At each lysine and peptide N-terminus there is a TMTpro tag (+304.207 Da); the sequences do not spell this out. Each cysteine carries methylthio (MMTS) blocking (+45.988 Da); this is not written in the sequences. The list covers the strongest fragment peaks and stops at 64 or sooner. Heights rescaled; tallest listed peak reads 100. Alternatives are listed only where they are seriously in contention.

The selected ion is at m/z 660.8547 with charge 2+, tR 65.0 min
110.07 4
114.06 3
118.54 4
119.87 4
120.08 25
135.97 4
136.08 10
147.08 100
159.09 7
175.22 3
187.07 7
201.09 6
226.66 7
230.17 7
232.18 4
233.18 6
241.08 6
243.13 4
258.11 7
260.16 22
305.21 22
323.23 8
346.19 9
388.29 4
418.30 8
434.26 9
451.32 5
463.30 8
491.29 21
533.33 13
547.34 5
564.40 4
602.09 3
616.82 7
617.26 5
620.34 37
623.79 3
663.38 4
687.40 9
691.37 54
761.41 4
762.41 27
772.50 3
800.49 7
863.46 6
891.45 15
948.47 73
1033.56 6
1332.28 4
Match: WEAAEGLLQ (confidence 99%)
Mods: only the fixed ones
Monoisotopic mass: 1319.7046 Da
Precursor error: -7.4 ppm
Explained intensity: 68%
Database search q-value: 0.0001
Protein: Coatomer subunit epsilon (COPE, O14579)
Protein positions: 232-240
Peaks accounted for:
147.08,y1
159.09,W immonium
187.07,int EG
201.09,int EA
243.13,y2-NH3
258.11,int AEG
260.16,y2
305.21,tag ion
463.30,a1
491.29,b1
620.34,b2
663.38,a3
691.37,b3
762.41,b4
863.46,a5
891.45,b5
948.47,b6

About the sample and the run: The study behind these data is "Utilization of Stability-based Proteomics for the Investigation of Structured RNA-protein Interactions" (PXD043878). Sample from Homo sapiens. Experimental condition: strain: LNCaP; material: nuclear lysate. Protease: trypsin. Instrument: Orbitrap Exploris 480; fragmentation: HCD.